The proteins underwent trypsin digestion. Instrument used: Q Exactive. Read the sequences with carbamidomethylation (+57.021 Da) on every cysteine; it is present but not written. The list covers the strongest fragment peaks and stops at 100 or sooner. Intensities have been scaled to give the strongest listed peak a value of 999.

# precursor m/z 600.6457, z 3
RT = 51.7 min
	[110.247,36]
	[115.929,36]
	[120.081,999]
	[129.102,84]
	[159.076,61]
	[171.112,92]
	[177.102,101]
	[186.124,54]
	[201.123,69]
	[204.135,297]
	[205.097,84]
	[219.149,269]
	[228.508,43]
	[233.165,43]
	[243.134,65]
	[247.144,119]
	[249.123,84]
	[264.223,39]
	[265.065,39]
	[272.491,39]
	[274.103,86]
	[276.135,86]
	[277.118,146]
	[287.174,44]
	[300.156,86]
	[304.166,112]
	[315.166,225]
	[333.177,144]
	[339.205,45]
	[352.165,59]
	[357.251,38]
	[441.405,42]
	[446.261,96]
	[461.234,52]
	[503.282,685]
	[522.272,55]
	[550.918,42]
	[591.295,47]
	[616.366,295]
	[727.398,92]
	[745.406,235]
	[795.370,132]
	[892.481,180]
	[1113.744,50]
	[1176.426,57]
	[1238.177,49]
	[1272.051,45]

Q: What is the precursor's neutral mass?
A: It comes to 1798.915 Da, via (m/z − 1.00728) × 3.

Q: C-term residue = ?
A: Lysine, written K.

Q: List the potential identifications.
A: VFGFASADLFEIGLEGK (almost certain, 99%)

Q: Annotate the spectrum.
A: 120.08 F immonium; 129.10 y(1)-18; 159.08 int AS; 171.11 int IG; 177.10 int FG-28; 186.12 y(2)-18; 204.14 y(2); 205.10 int FG; 219.15 a(2); 243.13 int EI; 247.14 b(2); 249.12 int FE-28; 274.10 int SAD; 276.14 int GFA; 277.12 int FE; 300.16 int ADL; 304.17 b(3); 315.17 y(3)-18; 333.18 y(3); 352.17 int FGF; 446.26 y(4); 503.28 y(5); 522.27 b(5); 591.30 b(6)-18; 616.37 y(6); 727.40 y(7)-18; 745.41 y(7); 795.37 b(8); 892.48 y(8)

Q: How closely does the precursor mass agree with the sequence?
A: Theoretical m/z 600.6453; mass error +0.6 ppm.